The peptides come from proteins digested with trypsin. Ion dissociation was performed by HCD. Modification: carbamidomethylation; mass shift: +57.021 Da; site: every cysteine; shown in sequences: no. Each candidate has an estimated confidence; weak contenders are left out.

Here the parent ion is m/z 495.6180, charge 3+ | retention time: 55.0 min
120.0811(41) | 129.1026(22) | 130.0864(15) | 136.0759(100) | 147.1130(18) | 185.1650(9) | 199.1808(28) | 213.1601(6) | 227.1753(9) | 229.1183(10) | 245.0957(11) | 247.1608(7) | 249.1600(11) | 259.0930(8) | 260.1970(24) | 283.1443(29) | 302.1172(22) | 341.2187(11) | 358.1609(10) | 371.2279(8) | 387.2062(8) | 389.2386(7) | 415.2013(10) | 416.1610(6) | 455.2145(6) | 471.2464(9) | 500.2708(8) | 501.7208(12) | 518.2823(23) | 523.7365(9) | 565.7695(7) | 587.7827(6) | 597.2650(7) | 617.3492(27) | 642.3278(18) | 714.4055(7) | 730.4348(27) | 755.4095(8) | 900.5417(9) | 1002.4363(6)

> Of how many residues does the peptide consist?
Residue count: 13.

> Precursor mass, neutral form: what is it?
1483.832 Da. Working: subtract the proton mass 1.00728 from the m/z, then multiply by 3.

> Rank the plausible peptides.
IINPM(ox)GLLVEELK
Reliability: 99%

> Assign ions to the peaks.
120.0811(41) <?> | 129.1026(22) <y(1)-H2O> | 130.0864(15) <y(1)-NH3> | 136.0759(100) <?> | 147.1130(18) <y(1)> | 185.1650(9) <?> | 199.1808(28) <a(2)> | 213.1601(6) <?> | 227.1753(9) <b(2)> | 229.1183(10) <?> | 245.0957(11) <?> | 247.1608(7) <?> | 249.1600(11) <?> | 259.0930(8) <?> | 260.1970(24) <y(2)> | 283.1443(29) <?> | 302.1172(22) <int PM(ox)G> | 341.2187(11) <b(3)> | 358.1609(10) <int VEE> | 371.2279(8) <y(3)-H2O> | 387.2062(8) <?> | 389.2386(7) <y(3)> | 415.2013(10) <int PM(ox)GL> | 416.1610(6) <int NPM(ox)G> | 455.2145(6) <?> | 471.2464(9) <int LVEE> | 500.2708(8) <y(4)-H2O> | 501.7208(12) <?> | 518.2823(23) <y(4)> | 523.7365(9) <?> | 565.7695(7) <?> | 587.7827(6) <?> | 597.2650(7) <?> | 617.3492(27) <y(5)> | 642.3278(18) <b(6)> | 714.4055(7) <?> | 730.4348(27) <y(6)> | 755.4095(8) <b(7)> | 900.5417(9) <y(8)> | 1002.4363(6) <?>

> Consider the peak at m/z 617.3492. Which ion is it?
m/z 617.3492 is labelled y(5), which refers to the last 5 residues (VEELK), charge 1+.

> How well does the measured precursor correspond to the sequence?
Calculation gives m/z 495.6179, hence an error of +0.1 ppm.

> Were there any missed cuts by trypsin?
No, none.